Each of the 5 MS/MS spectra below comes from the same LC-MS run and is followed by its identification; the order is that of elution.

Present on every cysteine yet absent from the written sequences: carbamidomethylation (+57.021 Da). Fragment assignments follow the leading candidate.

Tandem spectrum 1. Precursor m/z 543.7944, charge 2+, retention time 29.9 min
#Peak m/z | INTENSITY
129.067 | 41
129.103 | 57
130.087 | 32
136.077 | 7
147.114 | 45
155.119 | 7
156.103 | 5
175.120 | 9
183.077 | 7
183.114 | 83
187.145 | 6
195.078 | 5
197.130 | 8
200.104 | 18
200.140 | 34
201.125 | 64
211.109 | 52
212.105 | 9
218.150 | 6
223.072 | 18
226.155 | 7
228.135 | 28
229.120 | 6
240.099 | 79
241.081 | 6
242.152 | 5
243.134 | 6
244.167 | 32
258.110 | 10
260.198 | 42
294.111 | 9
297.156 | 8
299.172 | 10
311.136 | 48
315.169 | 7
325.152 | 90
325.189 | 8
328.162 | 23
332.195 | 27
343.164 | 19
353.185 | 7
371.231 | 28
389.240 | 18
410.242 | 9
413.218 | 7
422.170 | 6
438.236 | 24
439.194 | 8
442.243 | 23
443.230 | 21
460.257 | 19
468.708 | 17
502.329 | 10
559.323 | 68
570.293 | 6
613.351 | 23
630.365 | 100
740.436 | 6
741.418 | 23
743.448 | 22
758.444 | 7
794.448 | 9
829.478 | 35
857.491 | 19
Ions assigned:
  147.114 y1 +K
  218.150 y2 +A
  332.195 y3 +N
  460.257 y4 +Q
  559.323 y5 +V
  630.365 y6 +A
  743.448 y7 +L
  857.491 y8 +N
  229.120 b2 +EV
  343.164 b3 +N
  129.103 y1-H2O
  130.087 y1-NH3
  200.140 y2-H2O
  442.243 y4-H2O
  443.230 y4-NH3
  211.109 b2-H2O
  325.152 b3-H2O
  438.236 b4-H2O
  201.125 a2
  315.169 a3
  228.135 internal NL
  299.172 internal NLA
  413.218 internal AVQN
Possible identities:
1) EVNLAVQNAK picked at isotope +1 [90%]
Modified residues: none
Formula: C46H80N14O16
Explained intensity: 52%
From protein: 4-trimethylaminobutyraldehyde dehydrogenase (ALDH9A1, P49189)
Precursor neutral mass: 1085.574 Da (M+1 peak)

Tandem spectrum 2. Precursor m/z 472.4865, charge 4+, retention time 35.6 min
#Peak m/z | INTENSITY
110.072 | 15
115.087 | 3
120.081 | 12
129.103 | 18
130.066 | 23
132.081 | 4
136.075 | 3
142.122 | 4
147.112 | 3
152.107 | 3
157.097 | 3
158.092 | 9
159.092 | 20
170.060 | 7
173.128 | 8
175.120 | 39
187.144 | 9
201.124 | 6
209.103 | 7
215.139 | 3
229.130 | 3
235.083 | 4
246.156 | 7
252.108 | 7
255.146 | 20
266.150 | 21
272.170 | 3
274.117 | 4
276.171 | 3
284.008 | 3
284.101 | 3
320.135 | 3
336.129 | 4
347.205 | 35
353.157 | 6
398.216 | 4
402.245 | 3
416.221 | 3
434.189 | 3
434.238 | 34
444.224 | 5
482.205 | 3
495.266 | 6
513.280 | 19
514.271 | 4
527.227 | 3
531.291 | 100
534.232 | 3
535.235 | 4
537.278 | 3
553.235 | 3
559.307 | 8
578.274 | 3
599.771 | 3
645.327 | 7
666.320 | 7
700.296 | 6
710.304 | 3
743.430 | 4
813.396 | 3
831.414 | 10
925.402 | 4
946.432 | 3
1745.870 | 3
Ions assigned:
  175.120 y1 +R
  246.156 y2 +A
  347.205 y3 +T
  434.238 y4 +S
  531.291 y5 +P
  266.150 y5++
  645.327 y6 +N
  831.414 y7 +W
  946.432 y8 +D
  215.139 b2 +LT
  537.278 b5 +NHA
  666.320 b6 +E
  813.396 b7 +F
  158.092 y1-NH3
  229.130 y2-NH3
  416.221 y4-H2O
  513.280 y5-H2O
  514.271 y5-NH3
  187.144 a2
  209.103 internal HA
  252.108 internal NH
  276.171 internal FK
  353.157 internal TNH
  110.072 imm(H)
  120.081 imm(F)
  159.092 imm(W)
Possible identities:
1) LTNHAEFKDWNPSTAR [99%]
Modified residues: none
Formula: C83H123N25O26
Explained intensity: 66%
From protein: WD repeat-containing protein 47 (WDR47, O94967)
Precursor neutral mass: 1885.917 Da

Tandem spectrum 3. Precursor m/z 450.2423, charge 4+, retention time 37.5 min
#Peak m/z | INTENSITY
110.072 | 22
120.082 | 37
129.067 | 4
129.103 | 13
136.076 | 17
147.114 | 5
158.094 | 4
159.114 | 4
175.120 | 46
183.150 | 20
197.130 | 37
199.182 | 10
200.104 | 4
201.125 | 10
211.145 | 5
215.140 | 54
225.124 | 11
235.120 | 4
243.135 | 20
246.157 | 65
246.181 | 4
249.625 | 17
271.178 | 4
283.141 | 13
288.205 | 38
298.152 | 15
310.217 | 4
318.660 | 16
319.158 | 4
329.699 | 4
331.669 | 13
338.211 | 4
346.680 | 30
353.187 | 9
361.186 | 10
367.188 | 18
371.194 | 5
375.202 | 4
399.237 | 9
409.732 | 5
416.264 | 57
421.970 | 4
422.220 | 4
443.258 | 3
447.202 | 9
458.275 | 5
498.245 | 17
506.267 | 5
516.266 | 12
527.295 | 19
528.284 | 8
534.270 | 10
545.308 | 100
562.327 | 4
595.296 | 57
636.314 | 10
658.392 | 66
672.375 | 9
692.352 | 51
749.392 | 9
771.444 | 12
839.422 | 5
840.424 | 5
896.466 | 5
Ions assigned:
  175.120 y1 +R
  246.157 y2 +A
  361.186 y3 +D
  498.245 y4 +H
  249.625 y4++
  595.296 y5 +P
  298.152 y5++
  692.352 y6 +P
  346.680 y6++
  839.422 y7 +F
  421.970 y15++++
  211.145 b2 +IP
  158.094 y1-NH3
  183.150 a2
  447.202 internal PPHD
  534.270 internal PPTTH
  636.314 internal PTTHQA
  110.072 imm(H)
  120.082 imm(F)
  422.220 y15++++ iso1
Possible identities:
1) IPPTTHQALFPPHDAR [99%]
Modified residues: none
Formula: C82H124N24O22
Explained intensity: 40%
From protein: Stabilizer of axonemal microtubules 5 (SAXO5, Q8NA69)
Precursor neutral mass: 1796.940 Da

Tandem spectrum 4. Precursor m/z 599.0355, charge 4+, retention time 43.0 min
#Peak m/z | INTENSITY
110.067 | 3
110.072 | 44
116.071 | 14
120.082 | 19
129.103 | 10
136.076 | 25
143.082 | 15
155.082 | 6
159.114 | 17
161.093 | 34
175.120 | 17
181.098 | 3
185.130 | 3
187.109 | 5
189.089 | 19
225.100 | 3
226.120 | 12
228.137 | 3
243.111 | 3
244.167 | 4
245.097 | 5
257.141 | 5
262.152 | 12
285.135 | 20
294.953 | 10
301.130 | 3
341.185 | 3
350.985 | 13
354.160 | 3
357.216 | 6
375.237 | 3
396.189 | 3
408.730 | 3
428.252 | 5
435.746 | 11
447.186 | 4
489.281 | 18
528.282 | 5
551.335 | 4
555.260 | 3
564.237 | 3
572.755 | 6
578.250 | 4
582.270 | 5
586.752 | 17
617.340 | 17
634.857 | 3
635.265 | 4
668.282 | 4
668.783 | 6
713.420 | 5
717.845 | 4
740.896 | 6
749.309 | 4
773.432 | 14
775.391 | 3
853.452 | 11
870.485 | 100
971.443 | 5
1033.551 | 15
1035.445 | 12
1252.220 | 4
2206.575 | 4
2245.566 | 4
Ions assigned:
  175.120 y1 +R
  262.152 y2 +S
  375.237 y3 +L
  489.281 y4 +N
  617.340 y5 +Q
  773.432 y7 +GV
  870.485 y8 +P
  435.746 y8++
  1033.551 y9 +Y
  189.089 b2 +TS
  853.452 y8-NH3
  161.093 a2
  155.082 internal PG
  225.100 internal SH
  228.137 internal VQ
  243.111 internal QN
  245.097 internal PM(+15.99)
  257.141 internal FH-CO
  285.135 internal FH
  301.130 internal HY
  110.072 imm(H)
  120.082 imm(F)
  136.076 imm(Y)
Possible identities:
1) TSPM(+15.99)SHSFANFHYPGVQNLSR [90%]
Modified residues: oxidation on M4
Formula: C105H153N31O32S
Explained intensity: 62%
From protein: WD repeat-containing protein 47 (WDR47, O94967)
Precursor neutral mass: 2392.113 Da

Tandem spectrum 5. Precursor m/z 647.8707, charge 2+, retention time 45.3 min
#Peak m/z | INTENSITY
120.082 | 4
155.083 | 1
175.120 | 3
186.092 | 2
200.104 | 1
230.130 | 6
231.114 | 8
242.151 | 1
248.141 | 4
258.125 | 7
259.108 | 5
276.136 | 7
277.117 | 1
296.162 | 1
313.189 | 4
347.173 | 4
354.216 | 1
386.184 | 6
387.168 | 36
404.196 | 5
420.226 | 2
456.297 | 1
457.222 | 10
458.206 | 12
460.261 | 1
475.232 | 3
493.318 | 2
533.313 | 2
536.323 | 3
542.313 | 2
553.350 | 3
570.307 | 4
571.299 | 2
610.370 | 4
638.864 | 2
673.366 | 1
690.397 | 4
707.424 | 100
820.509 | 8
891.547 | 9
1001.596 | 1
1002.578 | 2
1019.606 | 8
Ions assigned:
  175.120 y1 +R
  456.297 y4 +PAL
  553.350 y5 +P
  610.370 y6 +G
  707.424 y7 +P
  354.216 y7++
  820.509 y8 +L
  891.547 y9 +A
  1019.606 y10 +Q
  276.136 b2 +QF
  404.196 b3 +Q
  475.232 b4 +A
  536.323 y5-NH3
  690.397 y7-NH3
  1002.578 y10-NH3
  258.125 b2-H2O
  259.108 b2-NH3
  386.184 b3-H2O
  387.168 b3-NH3
  457.222 b4-H2O
  458.206 b4-NH3
  570.307 b5-H2O
  248.141 a2
  638.864 parent-H2O++
  155.083 internal PG
  200.104 internal QA
  313.189 internal QAL
  347.173 internal FQA
  420.226 internal PGPPA
  460.261 internal FQAL
  533.313 internal PGPPAL
  120.082 imm(F)
Possible identities:
1) QFQALPGPPALR [99%]
Modified residues: none
Formula: C60H95N17O15
Explained intensity: 90%
From protein: Stabilizer of axonemal microtubules 5 (SAXO5, Q8NA69)
Precursor neutral mass: 1293.727 Da

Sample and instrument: The material is from Homo sapiens. Protease: trypsin. Peptide fragmentation: HCD.